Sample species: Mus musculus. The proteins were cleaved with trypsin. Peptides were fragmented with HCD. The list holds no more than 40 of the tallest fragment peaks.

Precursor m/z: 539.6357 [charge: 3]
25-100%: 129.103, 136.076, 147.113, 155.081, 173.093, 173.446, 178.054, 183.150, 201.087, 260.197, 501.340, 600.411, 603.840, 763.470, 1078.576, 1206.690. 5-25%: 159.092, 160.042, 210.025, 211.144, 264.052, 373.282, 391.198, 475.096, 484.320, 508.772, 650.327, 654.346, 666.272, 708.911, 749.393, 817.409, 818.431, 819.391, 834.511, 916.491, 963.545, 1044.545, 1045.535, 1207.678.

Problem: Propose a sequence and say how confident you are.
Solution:
* AEPLKDEAYVQILK, probability 99%

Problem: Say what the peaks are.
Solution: 129.103 -> y1-H2O, 136.076 -> imm Y, 147.113 -> y1, 173.093 -> a2, 183.150 -> int(PL-CO), 201.087 -> b2, 211.144 -> int(PL), 260.197 -> y2, 373.282 -> y3, 391.198 -> int(YVQ), 484.320 -> y4-NH3, 501.340 -> y4, 600.411 -> y5, 603.840 -> y10++, 654.346 -> b6, 708.911 -> y12++, 763.470 -> y6, 834.511 -> y7, 963.545 -> y8, 1078.576 -> y9

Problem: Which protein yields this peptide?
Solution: Unconventional myosin-VIIa (Myo7a, P97479), residues 1806 to 1819.